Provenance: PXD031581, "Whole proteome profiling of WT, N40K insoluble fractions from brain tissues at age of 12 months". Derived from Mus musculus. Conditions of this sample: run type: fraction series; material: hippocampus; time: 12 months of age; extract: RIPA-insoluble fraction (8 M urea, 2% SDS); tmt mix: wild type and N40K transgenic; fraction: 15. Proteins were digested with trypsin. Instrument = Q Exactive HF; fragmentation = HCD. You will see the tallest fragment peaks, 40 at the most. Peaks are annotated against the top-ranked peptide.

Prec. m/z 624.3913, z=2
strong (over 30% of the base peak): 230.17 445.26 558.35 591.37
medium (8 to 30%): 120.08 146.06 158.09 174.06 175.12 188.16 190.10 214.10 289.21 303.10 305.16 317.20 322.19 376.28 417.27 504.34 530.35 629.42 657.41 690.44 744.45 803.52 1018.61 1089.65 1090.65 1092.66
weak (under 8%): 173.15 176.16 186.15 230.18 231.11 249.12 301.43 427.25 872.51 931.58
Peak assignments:
230.17 tag ion
558.35 b3
445.26 b2
591.37 y3
657.41 b4
376.28 y1
317.20 b1
690.44 y4
530.35 a3
417.27 a2
289.21 a1
504.34 y2
744.45 b5
629.42 a4
803.52 y5
427.25 b2-18
872.51 b6
931.58 y6
Leading candidate: (tmt)-SQLVSQK(tmt)
Assignment confidence: 0.99
Other possibilities: -
Elemental formula: C49[13C]8H100N12[15N]2O16
Calculated mass: 1246.7651 Da
Error: +2.4 ppm
Bond coverage: 6 of 6
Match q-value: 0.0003
Precursor neutral mass: 1246.768 Da
Residues whose order the peaks leave open: none